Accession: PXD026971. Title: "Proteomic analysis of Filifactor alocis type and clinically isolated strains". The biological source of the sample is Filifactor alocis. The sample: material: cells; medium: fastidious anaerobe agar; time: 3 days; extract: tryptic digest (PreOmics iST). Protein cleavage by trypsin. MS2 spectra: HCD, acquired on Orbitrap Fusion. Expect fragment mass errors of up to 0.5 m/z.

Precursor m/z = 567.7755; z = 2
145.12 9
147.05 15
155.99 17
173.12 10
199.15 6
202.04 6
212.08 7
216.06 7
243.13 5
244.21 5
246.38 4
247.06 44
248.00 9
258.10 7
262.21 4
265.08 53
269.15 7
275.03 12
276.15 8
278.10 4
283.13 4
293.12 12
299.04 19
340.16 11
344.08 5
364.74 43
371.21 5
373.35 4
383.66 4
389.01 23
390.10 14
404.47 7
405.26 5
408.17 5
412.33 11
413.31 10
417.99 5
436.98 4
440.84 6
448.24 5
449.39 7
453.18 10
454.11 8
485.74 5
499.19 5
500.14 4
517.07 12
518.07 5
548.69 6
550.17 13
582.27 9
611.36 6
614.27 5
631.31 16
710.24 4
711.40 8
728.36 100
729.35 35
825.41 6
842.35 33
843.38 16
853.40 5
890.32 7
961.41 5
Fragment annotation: {"y1": 147.05, "y2": 276.15, "y5": 631.31, "y6": 728.36, "y6^2": 364.74, "y7": 842.35, "b2": 293.12, "y2-18": 258.10, "y3-18": 371.21, "y4-18": 499.19, "y5-17": 614.27, "y6-18": 710.24, "y6-17": 711.40, "y7-17": 825.41, "b2-18": 275.03, "b3-18": 389.01, "a2": 265.08, "y6 M+1": 729.35, "y7 M+1": 843.38}
Interpretation: EYNPNQIEK
How sure: 0.99
Mass error: +1.0 ppm
Cleavages seen: 5 of 8
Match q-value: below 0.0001
Source protein: Leucine--tRNA ligase (leuS, D6GSH8)